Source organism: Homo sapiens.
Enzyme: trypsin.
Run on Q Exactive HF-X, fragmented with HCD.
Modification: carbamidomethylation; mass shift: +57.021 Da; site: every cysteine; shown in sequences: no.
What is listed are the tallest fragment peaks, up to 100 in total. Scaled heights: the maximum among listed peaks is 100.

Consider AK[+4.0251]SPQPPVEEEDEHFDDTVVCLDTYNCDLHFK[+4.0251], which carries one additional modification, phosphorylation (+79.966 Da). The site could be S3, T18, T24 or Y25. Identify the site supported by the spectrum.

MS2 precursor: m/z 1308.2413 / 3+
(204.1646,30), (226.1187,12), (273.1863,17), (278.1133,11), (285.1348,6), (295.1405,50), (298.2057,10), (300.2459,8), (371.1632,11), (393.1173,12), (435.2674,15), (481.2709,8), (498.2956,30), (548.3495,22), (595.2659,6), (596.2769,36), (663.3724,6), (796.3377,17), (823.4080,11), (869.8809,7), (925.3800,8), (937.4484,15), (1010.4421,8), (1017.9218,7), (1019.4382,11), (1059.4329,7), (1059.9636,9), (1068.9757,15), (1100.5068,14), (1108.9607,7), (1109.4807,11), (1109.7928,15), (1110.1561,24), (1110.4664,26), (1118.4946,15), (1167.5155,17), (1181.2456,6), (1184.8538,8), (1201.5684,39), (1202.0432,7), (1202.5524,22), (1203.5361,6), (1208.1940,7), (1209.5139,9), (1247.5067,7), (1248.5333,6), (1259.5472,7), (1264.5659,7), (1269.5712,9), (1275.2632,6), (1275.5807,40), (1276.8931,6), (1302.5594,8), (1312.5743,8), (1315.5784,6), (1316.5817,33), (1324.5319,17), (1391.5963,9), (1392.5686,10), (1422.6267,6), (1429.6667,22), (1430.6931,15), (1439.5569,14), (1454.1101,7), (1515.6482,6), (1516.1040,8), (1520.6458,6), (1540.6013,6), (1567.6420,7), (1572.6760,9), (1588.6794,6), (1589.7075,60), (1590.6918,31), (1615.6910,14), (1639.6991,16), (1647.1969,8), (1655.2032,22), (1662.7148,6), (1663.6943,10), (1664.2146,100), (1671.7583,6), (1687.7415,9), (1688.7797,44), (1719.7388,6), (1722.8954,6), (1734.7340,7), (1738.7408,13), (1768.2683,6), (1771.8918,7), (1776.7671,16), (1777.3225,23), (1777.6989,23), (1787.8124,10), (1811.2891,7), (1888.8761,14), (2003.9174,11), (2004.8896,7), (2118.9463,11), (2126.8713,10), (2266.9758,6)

S3 carries the modification: AK[+4.0251]S[+79.9663]PQPPVEEEDEHFDDTVVCLDTYNCDLHFK[+4.0251]. The assignment to S3 agrees with b5 at 596.2769, y27^2+ at 1664.2146 and y29^2+ at 1776.7671, while the assignment to T18 does not. Checked against y12 at 1589.7075, y27^2+ at 1664.2146 and y13 at 1688.7797: S3 fits, no fit for T24. Modification at S3 explains y12 at 1589.7075, y27^2+ at 1664.2146 and y13 at 1688.7797; modification at Y25 does not.

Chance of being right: 99%
Peak annotations: b2 at 204.16 | internal PQ at 226.12 | b3-H3PO4 at 273.19 | internal YN at 278.11 | internal HF at 285.13 | y2 at 298.21 | b3 at 371.16 | internal S[+79.9663]PQ at 393.12 | y3 at 435.27 | b5-H3PO4 at 498.30 | y4 at 548.35 | b5 at 596.28 | y5 at 663.37 | y6 at 823.41 | y7 at 937.45 | b17^2+ at 1017.92 | b18-H3PO4^2+ at 1019.44 | b18-H2O^2+ at 1059.43 | y17^2+ at 1059.96 | b19-H3PO4^2+ at 1068.98 | y8 at 1100.51 | b19-H2O^2+ at 1108.96 | b19-NH3^2+ at 1109.48 | b20^2+ at 1167.52 | y29^3+ at 1184.85 | y9 at 1201.57 | y19^2+ at 1202.04 | b21^2+ at 1247.51 | b11-NH3 at 1259.55 | parent-H3PO4^3+ at 1275.58 | parent-NH3^3+ at 1302.56 | b23-H3PO4^2+ at 1312.57 | y21-NH3^2+ at 1315.58 | y10 at 1316.58 | b12 at 1391.60 | y11 at 1429.67 | b13 at 1520.65 | y12-NH3 at 1572.68 | y12 at 1589.71 | y26^2+ at 1615.69 | b14-H2O at 1639.70 | y27-H2O^2+ at 1655.20 | y27^2+ at 1664.21 | y13-NH3 at 1671.76 | y13 at 1688.78 | y28-NH3^2+ at 1719.74 | y29-NH3^2+ at 1768.27 | y29^2+ at 1776.77 | y14 at 1787.81 | y30-H3PO4^2+ at 1811.29 | y15 at 1888.88 | y16 at 2003.92 | y17 at 2118.95